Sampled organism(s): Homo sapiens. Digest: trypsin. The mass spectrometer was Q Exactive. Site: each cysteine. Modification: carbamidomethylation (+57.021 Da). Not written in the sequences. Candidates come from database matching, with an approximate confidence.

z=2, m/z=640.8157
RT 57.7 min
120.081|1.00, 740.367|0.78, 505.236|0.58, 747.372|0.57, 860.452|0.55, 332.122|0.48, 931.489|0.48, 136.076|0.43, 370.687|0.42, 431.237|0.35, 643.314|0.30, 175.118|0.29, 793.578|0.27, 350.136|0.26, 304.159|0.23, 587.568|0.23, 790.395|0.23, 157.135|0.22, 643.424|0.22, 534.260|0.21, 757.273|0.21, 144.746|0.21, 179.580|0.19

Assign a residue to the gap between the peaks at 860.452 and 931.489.
The two peaks differ by 71.037; this matches alanine (A), residue mass 71.037.

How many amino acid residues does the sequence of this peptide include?
The peptide has 10 residues.

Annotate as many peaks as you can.
175.118: y1, 304.159: y2, 505.236: y4, 747.372: y5, 860.452: y6, 931.489: y7, 350.136: b3, 534.260: b5, 332.122: b3-18, 120.081: immonium F

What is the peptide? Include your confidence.
DSFALK(+114.04)SNER, confident

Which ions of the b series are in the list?
b3 and b5.

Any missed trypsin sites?
Count: 0.